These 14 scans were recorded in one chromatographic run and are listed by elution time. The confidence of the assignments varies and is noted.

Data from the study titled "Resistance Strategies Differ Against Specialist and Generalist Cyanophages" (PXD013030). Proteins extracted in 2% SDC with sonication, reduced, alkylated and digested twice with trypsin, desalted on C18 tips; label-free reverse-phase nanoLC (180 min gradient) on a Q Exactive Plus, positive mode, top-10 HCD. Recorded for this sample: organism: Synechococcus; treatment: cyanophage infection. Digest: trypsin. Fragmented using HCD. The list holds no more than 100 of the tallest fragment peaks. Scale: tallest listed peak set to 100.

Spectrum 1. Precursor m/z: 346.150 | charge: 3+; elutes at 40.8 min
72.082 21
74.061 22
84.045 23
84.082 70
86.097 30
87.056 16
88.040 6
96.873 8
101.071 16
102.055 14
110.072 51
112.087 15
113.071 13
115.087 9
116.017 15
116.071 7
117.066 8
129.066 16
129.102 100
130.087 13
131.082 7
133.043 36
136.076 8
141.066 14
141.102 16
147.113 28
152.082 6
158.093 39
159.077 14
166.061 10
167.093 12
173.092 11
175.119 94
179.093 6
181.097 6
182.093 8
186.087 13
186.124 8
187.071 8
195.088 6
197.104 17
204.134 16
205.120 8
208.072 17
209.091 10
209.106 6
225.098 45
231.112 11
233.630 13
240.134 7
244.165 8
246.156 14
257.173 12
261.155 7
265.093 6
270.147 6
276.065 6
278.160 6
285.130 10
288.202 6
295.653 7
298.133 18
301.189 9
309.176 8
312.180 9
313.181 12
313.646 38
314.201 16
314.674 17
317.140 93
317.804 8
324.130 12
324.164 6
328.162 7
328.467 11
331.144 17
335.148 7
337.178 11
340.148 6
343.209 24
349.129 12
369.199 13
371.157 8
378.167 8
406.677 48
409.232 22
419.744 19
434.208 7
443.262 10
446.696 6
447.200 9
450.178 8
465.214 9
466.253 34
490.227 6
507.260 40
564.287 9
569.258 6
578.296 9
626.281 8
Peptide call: SHADC[Carbamidomethyl]PH[Carbamidomethyl]R
Confidence: 0.75
Observed mass: 1035.428 Da
Assigned peaks:
88.040 → imm D
110.072 → imm H
112.087 → imm R-NH3
133.043 → imm C(cam)
158.093 → y1-NH3
175.119 → y1
197.104 → a2
225.098 → b2
233.630 → y3 2+
313.646 → y4 2+
317.140 → y7 3+
324.130 → int(HAD)
340.148 → precursor-H2O 3+
369.199 → y2
371.157 → y5 2+
406.677 → y6 2+
466.253 → y3
626.281 → y4

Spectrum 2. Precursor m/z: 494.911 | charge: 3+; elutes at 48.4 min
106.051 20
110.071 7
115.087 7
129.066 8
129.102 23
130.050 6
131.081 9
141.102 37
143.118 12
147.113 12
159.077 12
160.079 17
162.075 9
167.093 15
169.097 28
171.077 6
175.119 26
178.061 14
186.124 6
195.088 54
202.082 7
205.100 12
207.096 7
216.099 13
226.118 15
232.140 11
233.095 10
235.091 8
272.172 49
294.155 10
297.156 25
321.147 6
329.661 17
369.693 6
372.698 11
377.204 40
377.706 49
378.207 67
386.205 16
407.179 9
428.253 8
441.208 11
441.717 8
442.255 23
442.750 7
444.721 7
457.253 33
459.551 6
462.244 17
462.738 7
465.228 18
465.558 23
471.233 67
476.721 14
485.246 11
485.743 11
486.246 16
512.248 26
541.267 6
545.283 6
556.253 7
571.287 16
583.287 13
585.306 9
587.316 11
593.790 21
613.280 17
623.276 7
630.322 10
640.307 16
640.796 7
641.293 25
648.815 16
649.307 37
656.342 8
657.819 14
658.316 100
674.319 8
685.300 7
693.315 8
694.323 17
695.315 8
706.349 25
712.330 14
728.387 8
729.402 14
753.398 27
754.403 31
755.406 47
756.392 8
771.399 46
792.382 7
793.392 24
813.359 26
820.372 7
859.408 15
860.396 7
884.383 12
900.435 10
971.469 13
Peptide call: APQSQAEISEH[Carbamidomethyl]TK
Confidence: 0.60
Competing matches: APQSQAEISE[Carbamidomethyl]HTK, probability 0.15
The fragments leave the site open.
Observed mass: 1481.711 Da
Assigned peaks (top candidate):
110.071 → imm H
129.102 → y1-H2O
141.102 → a2
147.113 → y1
169.097 → b2
297.156 → b3
321.147 → y5-NH3 2+
329.661 → y5 2+
377.204 → y6-H2O 2+
386.205 → y6 2+
441.208 → int(PQSQ)
441.717 → y7-H2O 2+
471.233 → y12 3+
486.246 → y8 2+
512.248 → b5
541.267 → y9-H2O 2+
571.287 → y4
583.287 → b6
593.790 → y10 2+
640.307 → y5-H2O
641.293 → y5-NH3
648.815 → y11-H2O 2+
649.307 → y11-NH3 2+
657.819 → y11 2+
658.316 → y5
694.323 → b7-H2O
706.349 → y12 2+
712.330 → b7
753.398 → y6-H2O
771.399 → y6
900.435 → y7
971.469 → y8

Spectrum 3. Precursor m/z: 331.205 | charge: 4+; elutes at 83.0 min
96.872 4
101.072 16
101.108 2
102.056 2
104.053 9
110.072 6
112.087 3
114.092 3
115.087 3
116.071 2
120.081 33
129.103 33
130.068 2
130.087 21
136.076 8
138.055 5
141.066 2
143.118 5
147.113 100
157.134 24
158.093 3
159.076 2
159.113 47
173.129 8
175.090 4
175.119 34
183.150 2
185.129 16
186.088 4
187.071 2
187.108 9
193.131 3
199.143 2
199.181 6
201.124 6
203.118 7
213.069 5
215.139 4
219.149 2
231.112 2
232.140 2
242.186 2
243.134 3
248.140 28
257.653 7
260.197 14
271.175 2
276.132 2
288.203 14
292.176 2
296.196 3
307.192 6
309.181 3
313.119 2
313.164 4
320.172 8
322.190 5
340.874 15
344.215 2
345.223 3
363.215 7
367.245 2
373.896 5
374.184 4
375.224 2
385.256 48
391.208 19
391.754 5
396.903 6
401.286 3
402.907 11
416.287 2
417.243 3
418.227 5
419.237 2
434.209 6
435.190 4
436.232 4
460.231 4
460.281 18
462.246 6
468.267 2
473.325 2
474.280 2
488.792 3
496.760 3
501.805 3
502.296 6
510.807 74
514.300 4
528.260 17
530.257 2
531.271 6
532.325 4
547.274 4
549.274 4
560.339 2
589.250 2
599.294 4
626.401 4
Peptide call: LSVTHRPQLLR isolated at M+2
Confidence: 0.99
Modifications: none; Chemical formula: C58H102N20O15; Calculated monoisotopic mass: 1318.7834 Da; Explained intensity: 28%; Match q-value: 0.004; Observed mass: 1320.791 Da (M+2 peak)
Assigned peaks:
101.072 → imm Q
110.072 → imm H
112.087 → imm R-NH3
158.093 → y1-NH3
173.129 → a2
175.119 → y1
201.124 → b2
232.140 → b6 3+
271.175 → y2-NH3
288.203 → y2
307.192 → y7 3+
340.874 → y8 3+
373.896 → y9 3+
391.754 → y6 2+
401.286 → y3
402.907 → y10 3+
460.281 → y7 2+
501.805 → y8-H2O 2+
502.296 → y8-NH3 2+
510.807 → y8 2+
560.339 → y9 2+
626.401 → y5

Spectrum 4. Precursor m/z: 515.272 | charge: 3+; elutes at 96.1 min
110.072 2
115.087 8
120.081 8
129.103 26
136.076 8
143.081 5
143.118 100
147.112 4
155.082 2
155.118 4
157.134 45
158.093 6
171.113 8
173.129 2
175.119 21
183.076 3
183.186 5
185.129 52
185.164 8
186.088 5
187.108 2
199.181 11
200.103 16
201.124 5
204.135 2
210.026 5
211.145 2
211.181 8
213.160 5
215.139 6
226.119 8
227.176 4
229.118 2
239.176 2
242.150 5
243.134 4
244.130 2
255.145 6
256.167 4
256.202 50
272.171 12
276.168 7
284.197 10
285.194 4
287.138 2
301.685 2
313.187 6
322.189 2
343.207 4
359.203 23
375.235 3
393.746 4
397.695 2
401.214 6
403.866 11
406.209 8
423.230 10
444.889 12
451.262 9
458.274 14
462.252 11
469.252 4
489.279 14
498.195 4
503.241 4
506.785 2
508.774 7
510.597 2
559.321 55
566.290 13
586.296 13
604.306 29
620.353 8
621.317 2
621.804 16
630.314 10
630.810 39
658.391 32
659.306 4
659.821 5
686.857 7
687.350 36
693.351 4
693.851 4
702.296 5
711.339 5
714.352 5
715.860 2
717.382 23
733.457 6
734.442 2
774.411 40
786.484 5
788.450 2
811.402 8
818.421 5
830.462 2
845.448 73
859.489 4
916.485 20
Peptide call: unknown
Observed mass: 1542.794 Da

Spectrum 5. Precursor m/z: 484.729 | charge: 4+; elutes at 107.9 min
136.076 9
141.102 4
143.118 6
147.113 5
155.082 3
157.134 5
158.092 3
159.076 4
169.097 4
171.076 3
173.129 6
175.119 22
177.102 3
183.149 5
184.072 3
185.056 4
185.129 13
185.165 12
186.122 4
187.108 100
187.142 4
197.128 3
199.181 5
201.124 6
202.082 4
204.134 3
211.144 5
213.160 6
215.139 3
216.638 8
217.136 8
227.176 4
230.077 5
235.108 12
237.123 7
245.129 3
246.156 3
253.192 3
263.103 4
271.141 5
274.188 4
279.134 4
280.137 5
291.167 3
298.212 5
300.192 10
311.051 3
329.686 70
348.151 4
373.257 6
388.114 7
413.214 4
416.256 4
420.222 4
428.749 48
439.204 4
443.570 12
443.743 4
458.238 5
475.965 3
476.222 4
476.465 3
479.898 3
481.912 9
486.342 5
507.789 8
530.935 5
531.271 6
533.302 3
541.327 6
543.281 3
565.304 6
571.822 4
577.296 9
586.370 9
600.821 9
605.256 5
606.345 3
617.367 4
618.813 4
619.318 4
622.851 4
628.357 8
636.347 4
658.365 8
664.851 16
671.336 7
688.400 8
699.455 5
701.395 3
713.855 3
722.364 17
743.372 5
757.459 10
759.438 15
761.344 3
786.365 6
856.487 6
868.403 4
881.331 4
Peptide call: NDDFDGAADKLDPETRR isolated at M+1
Confidence: 0.99
Modifications: none; Chemical formula: C79H123N25O32; Calculated monoisotopic mass: 1933.8766 Da; Explained intensity: 27%; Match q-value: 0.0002; Observed mass: 1934.887 Da (M+1 peak)
Assigned peaks:
158.092 → y1-NH3
175.119 → y1
202.082 → a2
216.638 → y3 2+
230.077 → b2
329.686 → y5 2+
443.570 → y12 3+
443.743 → y7 2+
481.912 → y13 3+
507.789 → y8 2+
530.935 → y14 3+
531.271 → y14 3+ isotope
565.304 → y9 2+
600.821 → y10 2+
658.365 → y5
664.851 → y12 2+
713.855 → y13-NH3 2+
722.364 → y13 2+

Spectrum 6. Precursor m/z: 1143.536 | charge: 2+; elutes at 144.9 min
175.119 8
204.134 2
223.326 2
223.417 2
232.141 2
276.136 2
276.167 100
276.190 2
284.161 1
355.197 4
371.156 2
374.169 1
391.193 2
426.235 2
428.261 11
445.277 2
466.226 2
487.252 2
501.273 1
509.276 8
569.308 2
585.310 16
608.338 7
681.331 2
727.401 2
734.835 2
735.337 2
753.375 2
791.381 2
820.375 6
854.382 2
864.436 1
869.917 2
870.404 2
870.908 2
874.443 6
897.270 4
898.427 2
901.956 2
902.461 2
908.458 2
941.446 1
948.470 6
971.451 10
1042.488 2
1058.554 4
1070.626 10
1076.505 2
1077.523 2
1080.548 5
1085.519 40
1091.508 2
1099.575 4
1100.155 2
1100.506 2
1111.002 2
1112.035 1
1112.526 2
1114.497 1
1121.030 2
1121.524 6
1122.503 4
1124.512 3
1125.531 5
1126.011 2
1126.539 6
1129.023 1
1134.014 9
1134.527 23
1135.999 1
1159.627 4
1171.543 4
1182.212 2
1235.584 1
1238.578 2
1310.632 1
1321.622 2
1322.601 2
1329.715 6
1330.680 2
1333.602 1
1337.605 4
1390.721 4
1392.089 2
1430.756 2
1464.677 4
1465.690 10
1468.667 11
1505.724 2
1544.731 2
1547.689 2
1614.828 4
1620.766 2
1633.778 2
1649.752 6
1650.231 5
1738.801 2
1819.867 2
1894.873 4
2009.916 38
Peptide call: DWFSQRPGYAESTGQAIDTR isolated at M+1
Confidence: 0.90
Modifications: none; Chemical formula: C99H145N29O34; Calculated monoisotopic mass: 2284.0509 Da; Explained intensity: 48%; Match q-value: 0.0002; Observed mass: 2285.057 Da (M+1 peak)
Assigned peaks:
175.119 → y1
276.167 → y2
374.169 → y3-NH3
391.193 → y3
487.252 → y4-NH3
820.375 → b6
948.470 → y9
1076.505 → y19-H2O 2+
1077.523 → y10
1085.519 → y19 2+
1134.527 → precursor-NH3 2+
1337.605 → b11
1465.690 → y14
1819.867 → y17-NH3
1894.873 → b17
2009.916 → b18

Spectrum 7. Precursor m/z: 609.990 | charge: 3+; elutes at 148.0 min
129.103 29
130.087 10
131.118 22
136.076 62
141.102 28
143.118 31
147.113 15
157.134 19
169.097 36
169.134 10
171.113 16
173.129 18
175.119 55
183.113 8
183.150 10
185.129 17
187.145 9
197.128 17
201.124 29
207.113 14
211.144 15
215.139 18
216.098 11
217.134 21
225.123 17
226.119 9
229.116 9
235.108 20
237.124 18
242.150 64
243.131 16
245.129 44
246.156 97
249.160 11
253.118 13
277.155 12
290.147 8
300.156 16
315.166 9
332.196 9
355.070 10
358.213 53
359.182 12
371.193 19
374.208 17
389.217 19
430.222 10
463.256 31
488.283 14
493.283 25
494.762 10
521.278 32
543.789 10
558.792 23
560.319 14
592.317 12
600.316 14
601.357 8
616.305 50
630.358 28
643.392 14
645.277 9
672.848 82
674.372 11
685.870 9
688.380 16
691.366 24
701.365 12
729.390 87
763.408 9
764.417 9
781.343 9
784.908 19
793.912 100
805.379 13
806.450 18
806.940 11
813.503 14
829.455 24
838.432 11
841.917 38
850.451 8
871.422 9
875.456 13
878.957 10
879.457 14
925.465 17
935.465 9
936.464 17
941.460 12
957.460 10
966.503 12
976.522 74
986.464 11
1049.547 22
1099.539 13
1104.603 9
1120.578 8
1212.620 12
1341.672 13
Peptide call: AGIELLDQSRN[Deamidated]GIVDAR
Confidence: 0.98
Modifications: deamidation on N11; Chemical formula: C76H130N24O28; Calculated monoisotopic mass: 1826.9486 Da; Explained intensity: 32%; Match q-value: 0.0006; Observed mass: 1826.948 Da
Assigned peaks:
175.119 → y1
242.150 → b3
246.156 → y2
300.156 → int(GIE)
371.193 → b4
494.762 → y9 2+
558.792 → y10 2+
616.305 → y11 2+
630.358 → y6
672.848 → y12 2+
729.390 → y13 2+
784.908 → y14-H2O 2+
793.912 → y14 2+
850.451 → y15 2+
878.957 → y16 2+
879.457 → y16 2+ isotope

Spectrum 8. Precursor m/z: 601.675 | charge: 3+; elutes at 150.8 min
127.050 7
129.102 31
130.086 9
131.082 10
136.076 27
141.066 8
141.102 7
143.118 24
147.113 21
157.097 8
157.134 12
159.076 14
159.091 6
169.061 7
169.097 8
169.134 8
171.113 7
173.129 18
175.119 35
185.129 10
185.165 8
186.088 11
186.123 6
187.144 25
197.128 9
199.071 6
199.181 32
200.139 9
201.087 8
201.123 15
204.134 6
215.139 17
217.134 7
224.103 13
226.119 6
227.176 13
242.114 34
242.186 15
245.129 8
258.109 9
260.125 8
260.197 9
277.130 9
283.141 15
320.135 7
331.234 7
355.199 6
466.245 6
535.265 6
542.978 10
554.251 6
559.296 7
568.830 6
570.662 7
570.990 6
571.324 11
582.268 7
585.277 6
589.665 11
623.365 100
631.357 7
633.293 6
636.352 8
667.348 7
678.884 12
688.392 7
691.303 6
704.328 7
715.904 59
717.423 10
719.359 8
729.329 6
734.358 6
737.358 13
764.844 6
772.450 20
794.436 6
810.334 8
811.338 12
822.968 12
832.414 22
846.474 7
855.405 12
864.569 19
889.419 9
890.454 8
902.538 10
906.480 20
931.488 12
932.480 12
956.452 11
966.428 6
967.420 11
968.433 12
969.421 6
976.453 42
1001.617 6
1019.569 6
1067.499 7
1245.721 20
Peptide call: GTTLGQPFVK[Carbamidomethyl]DATVALK
Confidence: 0.70
Observed mass: 1802.003 Da
Assigned peaks:
129.102 → y1-H2O
130.086 → y1-NH3
131.082 → a2
141.066 → b2-H2O
147.113 → y1
159.076 → b2
242.114 → b3-H2O
242.186 → y2-H2O
260.125 → b3
260.197 → y2
283.141 → int(GQP)
331.234 → y3
355.199 → b4-H2O
623.365 → y11 2+
678.884 → y12-NH3 2+
715.904 → y13 2+
717.423 → y7
772.450 → y14 2+
822.968 → y15 2+
902.538 → y8
1245.721 → y11

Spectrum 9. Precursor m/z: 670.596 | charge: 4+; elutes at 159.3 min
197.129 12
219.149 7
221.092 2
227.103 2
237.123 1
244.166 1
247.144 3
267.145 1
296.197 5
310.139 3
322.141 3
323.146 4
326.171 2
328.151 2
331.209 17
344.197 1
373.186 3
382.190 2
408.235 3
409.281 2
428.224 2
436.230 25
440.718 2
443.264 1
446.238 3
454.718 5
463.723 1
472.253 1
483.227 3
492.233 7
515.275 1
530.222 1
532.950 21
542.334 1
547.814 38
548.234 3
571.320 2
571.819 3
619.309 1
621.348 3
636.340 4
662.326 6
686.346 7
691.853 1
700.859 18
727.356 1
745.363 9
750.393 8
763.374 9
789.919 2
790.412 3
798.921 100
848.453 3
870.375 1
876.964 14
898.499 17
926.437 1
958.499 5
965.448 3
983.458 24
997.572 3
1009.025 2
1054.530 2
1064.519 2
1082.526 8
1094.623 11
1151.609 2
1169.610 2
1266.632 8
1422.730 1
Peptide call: HGGAIPETYGVPVEEIQEGIRN[Deamidated]GVR isolated at M+1
Confidence: 0.90
Modifications: deamidation on N22; Chemical formula: C116H184N34O39; Calculated monoisotopic mass: 2677.3460 Da; Explained intensity: 75%; Observed mass: 2678.355 Da (M+1 peak)
Assigned peaks:
197.129 → int(VP)
221.092 → int(YG)
227.103 → int(PE)
267.145 → b6 2+
296.197 → int(VPV)
310.139 → int(PET-H2O)
322.141 → int(TYG)
323.146 → b4
326.171 → int(PVE)
328.151 → int(PET)
331.209 → y3
373.186 → b8-H2O 2+
382.190 → b8 2+
408.235 → a5
428.224 → y4-H2O
436.230 → b5
446.238 → y4
454.718 → b9-H2O 2+
463.723 → b9 2+
483.227 → b10-H2O 2+
492.233 → b10 2+
515.275 → y9 2+
532.950 → y14 3+
548.234 → int(PETYG)
571.819 → y10 2+
636.340 → y11 2+
662.326 → b7
691.853 → y12-H2O 2+
700.859 → y12 2+
745.363 → b8-H2O
750.393 → y13 2+
763.374 → b8
789.919 → y14-H2O 2+
790.412 → y14-NH3 2+
798.921 → y14 2+
848.453 → y15 2+
876.964 → y16 2+
926.437 → b9
958.499 → y17 2+
965.448 → b10-H2O
983.458 → b10
1009.025 → y18 2+
1054.530 → a11
1064.519 → b11-H2O
1082.526 → b11
1169.610 → y21-H2O 2+

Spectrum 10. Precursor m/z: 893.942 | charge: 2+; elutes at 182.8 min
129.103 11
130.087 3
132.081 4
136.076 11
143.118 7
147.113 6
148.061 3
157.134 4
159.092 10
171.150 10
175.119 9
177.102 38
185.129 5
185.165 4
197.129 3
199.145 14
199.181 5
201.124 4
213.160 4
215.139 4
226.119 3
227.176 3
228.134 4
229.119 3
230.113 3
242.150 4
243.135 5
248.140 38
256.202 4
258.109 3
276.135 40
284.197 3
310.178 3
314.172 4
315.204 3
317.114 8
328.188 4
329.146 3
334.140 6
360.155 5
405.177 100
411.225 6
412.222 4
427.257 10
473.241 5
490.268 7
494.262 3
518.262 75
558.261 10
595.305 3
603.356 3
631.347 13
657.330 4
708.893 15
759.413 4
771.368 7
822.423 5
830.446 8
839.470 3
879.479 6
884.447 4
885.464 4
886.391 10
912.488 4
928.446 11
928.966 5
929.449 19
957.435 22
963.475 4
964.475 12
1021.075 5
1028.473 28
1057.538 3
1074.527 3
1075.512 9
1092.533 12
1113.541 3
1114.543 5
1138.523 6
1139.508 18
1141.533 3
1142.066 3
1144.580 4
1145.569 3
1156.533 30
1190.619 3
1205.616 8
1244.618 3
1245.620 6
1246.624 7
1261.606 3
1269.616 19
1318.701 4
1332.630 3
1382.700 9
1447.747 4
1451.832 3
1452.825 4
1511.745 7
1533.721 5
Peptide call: [Carbamidomethyl]-FAELIQAADNVM[Oxidation]TYK
Confidence: 0.75
Observed mass: 1785.869 Da
Assigned peaks:
129.103 → y1-H2O
130.087 → y1-NH3
136.076 → imm Y
147.113 → y1
177.102 → a1
199.181 → int(LI-CO)
215.139 → int(EL-CO)
227.176 → int(LI)
242.150 → int(IQ)
243.135 → int(EL)
248.140 → a2
258.109 → int(AAD)
276.135 → b2
310.178 → y2
314.172 → int(AEL)
329.146 → int(DNV)
405.177 → b3
411.225 → y3
427.257 → int(AELI)
490.268 → a4
494.262 → y4-CH4SO
518.262 → b4
558.261 → y4
603.356 → a5
631.347 → b5
657.330 → y5
771.368 → y6
830.446 → b7
884.447 → b8-NH3
886.391 → y7
957.435 → y8
964.475 → y9-CH4SO
1028.473 → y9
1092.533 → y10-CH4SO
1138.523 → y10-H2O
1139.508 → y10-NH3
1156.533 → y10
1205.616 → y11-CH4SO
1269.616 → y11
1318.701 → y12-CH4SO
1382.700 → y12
1447.747 → y13-CH4SO
1511.745 → y13

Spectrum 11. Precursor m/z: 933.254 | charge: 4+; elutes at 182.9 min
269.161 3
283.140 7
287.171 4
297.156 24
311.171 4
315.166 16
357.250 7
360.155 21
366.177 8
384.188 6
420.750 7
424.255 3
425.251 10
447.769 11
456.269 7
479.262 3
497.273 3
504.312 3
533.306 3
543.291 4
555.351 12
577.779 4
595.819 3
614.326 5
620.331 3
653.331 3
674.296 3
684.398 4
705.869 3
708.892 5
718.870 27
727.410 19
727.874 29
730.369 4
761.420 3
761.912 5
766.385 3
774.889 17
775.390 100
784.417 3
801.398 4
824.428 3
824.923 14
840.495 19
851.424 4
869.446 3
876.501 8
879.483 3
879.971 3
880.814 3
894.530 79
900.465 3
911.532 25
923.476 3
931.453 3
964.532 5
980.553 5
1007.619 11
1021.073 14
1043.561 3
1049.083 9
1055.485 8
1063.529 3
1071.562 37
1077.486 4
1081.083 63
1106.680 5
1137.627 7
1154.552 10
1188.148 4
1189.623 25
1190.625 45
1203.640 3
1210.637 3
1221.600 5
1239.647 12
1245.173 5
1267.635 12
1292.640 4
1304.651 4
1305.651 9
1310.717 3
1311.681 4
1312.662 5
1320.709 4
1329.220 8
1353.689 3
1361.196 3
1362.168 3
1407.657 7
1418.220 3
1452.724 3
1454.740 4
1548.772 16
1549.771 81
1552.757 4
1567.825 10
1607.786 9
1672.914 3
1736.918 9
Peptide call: RTGLDALIAC[Carbamidomethyl]PANTLPAQKPEAEGM[Oxidation]VIPIEPTPLK isolated at M+2
Confidence: 0.95
Modifications: carbamidomethylation on C10 and oxidation on M25; Chemical formula: C164H275N43O51S2; Calculated monoisotopic mass: 3726.9689 Da; Explained intensity: 49%; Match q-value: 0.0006; Observed mass: 3728.987 Da (M+2 peak)
Assigned peaks:
283.140 → int(PAN)
297.156 → int(PAQ)
357.250 → y3
384.188 → int(PANT)
420.750 → b8 2+
425.251 → int(PAQK)
447.769 → y8 2+
456.269 → b9 2+
497.273 → int(PANTL)
504.312 → y9 2+
543.291 → b5
555.351 → y5
614.326 → b6
620.331 → b12 2+
684.398 → y6
718.870 → b14-H2O 2+
727.410 → b7
727.874 → b14 2+
784.417 → b15 2+
824.428 → b16-NH3 2+
824.923 → b16-NH3 2+ isotope
840.495 → b8
894.530 → y8
911.532 → b9
1007.619 → y9
1043.561 → a10
1049.083 → y20-CH4SO 2+
1071.562 → b10
1081.083 → y20 2+
1106.680 → y10
1137.627 → y21 2+
1188.148 → y22 2+
1239.647 → b12
1245.173 → y23 2+
1320.709 → y25-NH3 2+
1329.220 → y25 2+
1353.689 → b13
1361.196 → b26 2+
1454.740 → b14
1567.825 → b15
1672.914 → y16-CH4SO
1736.918 → y16

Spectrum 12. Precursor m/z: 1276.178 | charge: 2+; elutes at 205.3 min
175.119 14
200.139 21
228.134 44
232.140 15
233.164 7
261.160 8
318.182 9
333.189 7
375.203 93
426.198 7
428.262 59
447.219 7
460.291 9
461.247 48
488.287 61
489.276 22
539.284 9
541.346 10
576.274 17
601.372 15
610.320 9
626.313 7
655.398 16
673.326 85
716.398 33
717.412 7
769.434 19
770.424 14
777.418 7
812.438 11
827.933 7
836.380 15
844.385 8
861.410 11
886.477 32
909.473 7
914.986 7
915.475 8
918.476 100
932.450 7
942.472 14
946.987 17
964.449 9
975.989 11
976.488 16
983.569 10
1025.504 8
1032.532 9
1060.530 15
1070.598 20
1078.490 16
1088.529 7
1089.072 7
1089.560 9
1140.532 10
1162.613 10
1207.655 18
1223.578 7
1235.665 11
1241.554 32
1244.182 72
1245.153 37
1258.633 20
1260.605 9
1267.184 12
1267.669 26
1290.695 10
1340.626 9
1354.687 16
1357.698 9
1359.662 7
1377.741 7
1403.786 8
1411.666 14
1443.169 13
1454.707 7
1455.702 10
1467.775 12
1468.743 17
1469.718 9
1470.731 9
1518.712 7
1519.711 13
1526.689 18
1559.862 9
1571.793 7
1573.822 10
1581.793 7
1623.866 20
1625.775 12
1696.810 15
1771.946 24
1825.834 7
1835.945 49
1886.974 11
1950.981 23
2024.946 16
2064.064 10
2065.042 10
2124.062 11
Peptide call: [Carbamidomethyl]-GLFIIDPDGVIM[Oxidation]HSTINNLPVGR
Confidence: 0.75
Observed mass: 2550.341 Da
Assigned peaks:
175.119 → y1
200.139 → a2
228.134 → b2
232.140 → y2
233.164 → int(LF-CO)
261.160 → int(LF)
375.203 → b3
428.262 → y4
460.291 → a4
488.287 → b4
541.346 → y5
601.372 → b5
716.398 → b6
769.434 → y7
812.438 → y15 2+
886.477 → y17-CH4SO 2+
909.473 → y17-H2O 2+
918.476 → y17 2+
975.989 → y18 2+
976.488 → y18 2+ isotope
983.569 → y9
1032.532 → y19 2+
1070.598 → y10
1089.072 → y20 2+
1162.613 → y21 2+
1207.655 → y11
1267.669 → precursor-NH3 2+
1290.695 → y12-CH4SO
1354.687 → y12
1467.775 → y13
1559.862 → y15-CH4SO
1623.866 → y15
1771.946 → y17-CH4SO
1835.945 → y17
1886.974 → y18-CH4SO
1950.981 → y18
2064.064 → y19

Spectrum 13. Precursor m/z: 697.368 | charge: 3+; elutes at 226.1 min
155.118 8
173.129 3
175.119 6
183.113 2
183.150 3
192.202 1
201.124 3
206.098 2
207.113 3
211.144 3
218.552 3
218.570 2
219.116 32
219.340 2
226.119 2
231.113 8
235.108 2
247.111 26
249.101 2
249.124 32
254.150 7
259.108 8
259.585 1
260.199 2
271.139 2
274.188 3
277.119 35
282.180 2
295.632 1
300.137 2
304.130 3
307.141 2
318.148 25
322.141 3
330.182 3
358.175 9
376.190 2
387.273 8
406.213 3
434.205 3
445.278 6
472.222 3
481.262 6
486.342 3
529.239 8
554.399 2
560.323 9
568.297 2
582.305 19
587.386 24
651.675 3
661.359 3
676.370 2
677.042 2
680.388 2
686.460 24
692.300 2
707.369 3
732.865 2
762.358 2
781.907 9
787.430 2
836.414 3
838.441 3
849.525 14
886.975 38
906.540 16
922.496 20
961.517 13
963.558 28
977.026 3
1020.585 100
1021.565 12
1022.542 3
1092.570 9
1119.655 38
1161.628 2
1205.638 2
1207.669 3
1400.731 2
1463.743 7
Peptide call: M[Oxidation]VAPIVEEIAK[Carbamidomethyl]EFDGQIK
Confidence: 0.70
Observed mass: 2089.082 Da
Assigned peaks:
183.113 → b2-CH4SO
219.116 → a2
247.111 → b2
254.150 → b3-CH4SO
260.199 → y2
282.180 → int(API)
300.137 → b3-H2O
318.148 → b3
445.278 → y4
568.297 → int(PIVEE)
707.369 → y6
781.907 → y13 2+
836.414 → y7
838.441 → y14 2+
886.975 → y15 2+
922.496 → y16 2+
1092.570 → y9
1205.638 → y10
1463.743 → y12

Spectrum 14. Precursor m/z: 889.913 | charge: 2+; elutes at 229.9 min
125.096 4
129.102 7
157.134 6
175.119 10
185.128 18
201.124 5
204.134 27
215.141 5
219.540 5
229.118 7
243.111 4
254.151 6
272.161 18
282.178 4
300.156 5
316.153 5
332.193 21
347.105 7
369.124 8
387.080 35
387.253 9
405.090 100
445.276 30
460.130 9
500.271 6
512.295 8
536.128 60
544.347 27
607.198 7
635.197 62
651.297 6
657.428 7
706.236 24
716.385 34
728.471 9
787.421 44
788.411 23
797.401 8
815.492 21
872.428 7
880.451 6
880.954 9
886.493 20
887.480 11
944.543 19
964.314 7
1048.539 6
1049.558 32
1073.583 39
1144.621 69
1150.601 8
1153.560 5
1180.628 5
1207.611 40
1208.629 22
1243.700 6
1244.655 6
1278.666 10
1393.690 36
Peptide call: C[Pyro-carbamidomethyl]TC[Carbamidomethyl]MVAEESAIVLQGK
Confidence: 0.75
Observed mass: 1777.811 Da
Assigned peaks:
129.102 → y1-H2O
157.134 → int(AI-CO)
185.128 → int(AI)
204.134 → y2
254.151 → int(SAI-H2O)
272.161 → int(SAI)
300.156 → int(VAE)
332.193 → y3
387.080 → b3-H2O
405.090 → b3
445.276 → y4
536.128 → b4
544.347 → y5
635.197 → b5
657.428 → y6
706.236 → b6
728.471 → y7
815.492 → y8
944.543 → y9
964.314 → b8
1073.583 → y10
1144.621 → y11
1243.700 → y12